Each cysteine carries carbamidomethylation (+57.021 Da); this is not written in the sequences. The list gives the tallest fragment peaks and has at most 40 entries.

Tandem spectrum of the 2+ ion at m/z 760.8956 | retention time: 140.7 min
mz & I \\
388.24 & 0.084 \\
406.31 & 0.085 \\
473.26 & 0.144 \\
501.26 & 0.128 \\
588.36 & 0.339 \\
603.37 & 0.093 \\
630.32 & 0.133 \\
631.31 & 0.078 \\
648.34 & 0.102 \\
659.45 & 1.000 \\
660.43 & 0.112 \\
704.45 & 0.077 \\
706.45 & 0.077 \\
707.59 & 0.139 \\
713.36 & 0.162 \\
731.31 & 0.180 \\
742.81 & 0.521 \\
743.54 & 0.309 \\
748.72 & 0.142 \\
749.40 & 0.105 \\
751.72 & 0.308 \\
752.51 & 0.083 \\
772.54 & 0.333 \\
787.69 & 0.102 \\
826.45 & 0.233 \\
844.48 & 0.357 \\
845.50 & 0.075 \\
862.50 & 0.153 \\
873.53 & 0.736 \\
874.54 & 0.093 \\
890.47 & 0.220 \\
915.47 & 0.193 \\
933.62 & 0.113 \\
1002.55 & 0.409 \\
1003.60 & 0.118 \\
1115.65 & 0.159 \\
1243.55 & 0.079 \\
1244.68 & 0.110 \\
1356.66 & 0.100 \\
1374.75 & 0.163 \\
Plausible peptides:
1. EFELETIAN[Deamidated]NVIK	0.85
2. EFELETIANN[Deamidated]VIK	0.10
PTMs: deamidation on N9
Elemental formula: C68H109N15O24
Mass error: -0.2 ppm
Matched intensity: 73%
Bond coverage: 9 of 12
Order not shown by the fragments: E1-F2, N10-I12
Matched peaks (top candidate): y4+ = 473.26 | y5+ +N[Deamidated] = 588.36 | y6+ +A = 659.45 | y7+ +I = 772.54 | y8+ +T = 873.53 | y9+ +E = 1002.55 | y10+ +L = 1115.65 | y11+ +E = 1244.68 | b3+ +EFE = 406.31 | b5+ +LE = 648.34 | b6+ +T = 749.40 | b7+ +I = 862.50 | b8+ +A = 933.62 | b12+ = 1374.75 | b3-H2O+ = 388.24 | b4-H2O+ = 501.26 | b5-H2O+ = 630.32 | b6-H2O+ = 731.31 | b7-H2O+ = 844.48 | b8-H2O+ = 915.47 | b11-H2O+ = 1243.55 | b12-H2O+ = 1356.66 | p-H2O++ = 751.72 | y6+ isotope = 660.43 | b7-H2O+ isotope = 845.50 | y8+ isotope = 874.54 | y9+ isotope = 1003.60

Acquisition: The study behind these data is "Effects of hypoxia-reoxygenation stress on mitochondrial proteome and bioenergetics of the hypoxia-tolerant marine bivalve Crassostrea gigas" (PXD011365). Sample from Magallana gigas. Experimental condition: material: gill mitochondria; extract: phosphoprotein-enriched mitochondrial proteins. Proteins were proteolysed with trypsin. Fragmentation mode: CID. Fragment masses are of low resolution, good to about 0.5 m/z.